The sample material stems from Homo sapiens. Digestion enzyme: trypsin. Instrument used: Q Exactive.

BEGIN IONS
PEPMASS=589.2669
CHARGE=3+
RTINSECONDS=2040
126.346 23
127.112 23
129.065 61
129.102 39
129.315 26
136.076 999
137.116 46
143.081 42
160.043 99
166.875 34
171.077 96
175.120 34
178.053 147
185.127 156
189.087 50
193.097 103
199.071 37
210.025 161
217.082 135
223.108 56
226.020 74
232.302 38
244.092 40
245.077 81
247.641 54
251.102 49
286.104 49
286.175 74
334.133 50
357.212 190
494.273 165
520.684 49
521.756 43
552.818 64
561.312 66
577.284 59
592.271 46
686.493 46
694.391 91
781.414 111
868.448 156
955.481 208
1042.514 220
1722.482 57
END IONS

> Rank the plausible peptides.
AGYSTDESSSSSLHATR[Label:13C(6)15N(4)]
Reliability: 99%

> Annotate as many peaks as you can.
185.127 -> y1, 286.175 -> y2, 357.212 -> y3, 494.273 -> y4, 247.641 -> y4^2, 694.391 -> y6, 781.414 -> y7, 868.448 -> y8, 955.481 -> y9, 1042.514 -> y10, 521.756 -> y10^2, 129.065 -> b2, 577.284 -> y11-H2O^2, 171.077 -> ST-H2O internal, 189.087 -> ST internal, 199.071 -> TD-H2O internal, 217.082 -> TD internal, 223.108 -> YS-CO internal, 245.077 -> DE internal, 251.102 -> YS internal, 136.076 -> imm Y